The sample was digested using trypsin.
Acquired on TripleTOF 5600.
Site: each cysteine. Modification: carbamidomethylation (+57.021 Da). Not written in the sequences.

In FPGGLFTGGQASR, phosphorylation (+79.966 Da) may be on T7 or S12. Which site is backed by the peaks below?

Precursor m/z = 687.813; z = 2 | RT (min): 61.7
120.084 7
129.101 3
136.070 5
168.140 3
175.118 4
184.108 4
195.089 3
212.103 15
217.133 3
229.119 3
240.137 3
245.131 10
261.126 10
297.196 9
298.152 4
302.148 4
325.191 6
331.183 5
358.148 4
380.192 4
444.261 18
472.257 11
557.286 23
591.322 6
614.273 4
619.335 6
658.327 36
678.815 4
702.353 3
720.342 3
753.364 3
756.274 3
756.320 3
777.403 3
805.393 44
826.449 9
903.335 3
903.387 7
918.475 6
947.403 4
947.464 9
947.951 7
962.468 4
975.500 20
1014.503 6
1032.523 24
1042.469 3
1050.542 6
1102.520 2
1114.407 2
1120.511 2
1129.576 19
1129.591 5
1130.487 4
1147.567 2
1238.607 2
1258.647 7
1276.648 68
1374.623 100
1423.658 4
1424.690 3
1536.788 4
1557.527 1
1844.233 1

So it is S12: FPGGLFTGGQAS(ph)R. A fit to b8 at 777.403 and b10 at 962.468 is obtained with S12 and not with T7.

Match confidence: very high, 98%
Peak annotations: precursor (1374.623), y8-H3PO4 (805.393), y7-H3PO4 (658.327), y11-H3PO4 (1032.523), y6-H3PO4 (557.286), y10-H3PO4 (975.500), y12-H3PO4 (1129.576), a5 (444.261), internal PGG (212.103), b5 (472.257), b2 (245.131), y8 (903.387), b6 (619.335), y9-H3PO4 (918.475), y1 (175.118), y11 (1130.487), b3 (302.148), y12^2+ (614.273), precursor-H2O^2+ (678.815), b10 (962.468), a2 (217.133), b7-H2O (702.353), b8 (777.403), b12-H3PO4 (1102.520)